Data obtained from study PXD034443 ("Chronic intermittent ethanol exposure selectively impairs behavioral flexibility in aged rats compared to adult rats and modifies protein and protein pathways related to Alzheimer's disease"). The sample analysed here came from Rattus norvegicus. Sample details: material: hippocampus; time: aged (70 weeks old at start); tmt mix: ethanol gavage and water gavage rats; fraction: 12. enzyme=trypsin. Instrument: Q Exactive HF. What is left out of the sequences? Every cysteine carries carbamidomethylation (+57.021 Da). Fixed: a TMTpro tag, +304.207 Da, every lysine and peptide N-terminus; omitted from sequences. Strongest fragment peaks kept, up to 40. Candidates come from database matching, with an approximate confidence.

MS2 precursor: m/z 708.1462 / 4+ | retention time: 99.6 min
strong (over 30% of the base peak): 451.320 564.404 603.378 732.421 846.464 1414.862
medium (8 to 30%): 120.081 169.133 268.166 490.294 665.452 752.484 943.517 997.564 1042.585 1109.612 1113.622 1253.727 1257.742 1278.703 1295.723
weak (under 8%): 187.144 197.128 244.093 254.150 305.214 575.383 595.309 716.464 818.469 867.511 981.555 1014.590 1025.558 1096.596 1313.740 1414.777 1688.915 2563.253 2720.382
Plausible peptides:
  GAGLENPVAVTIFFGANDSTLK, probability 99%
Chemical formula: C116[13C]14H207N27[15N]4O38
Precursor error: -0.4 ppm
Share of listed intensity explained: 81%
Bonds covered: 15 of 21
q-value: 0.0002
Protein: Isoamyl acetate-hydrolyzing esterase 1 homolog (Iah1, Q711G3)
Residues: 73-94
Taxon: Rattus norvegicus
Measured neutral mass: 2828.556 Da
Residues whose order the peaks leave open: G1-G3, V10-T11, I12-F14, G15-A16
Explained peaks: {"Imm-F": 120.081, "internal-PV-CO": 169.133, "internal-PV": 197.128, "internal-EN": 244.093, "internal-PVA": 268.166, "whole tag": 305.214, "y1": 451.320, "b3": 490.294, "y2": 564.404, "a4": 575.383, "b4": 603.378, "y3": 665.452, "b5": 732.421, "y4": 752.484, "a6": 818.469, "b6": 846.464, "y5": 867.511, "b7": 943.517, "y6": 981.555, "a8": 1014.590, "b8-NH3": 1025.558, "b8": 1042.585, "b9-NH3": 1096.596, "y8": 1109.612, "b9": 1113.622, "b11-H2O": 1295.723, "b11": 1313.740}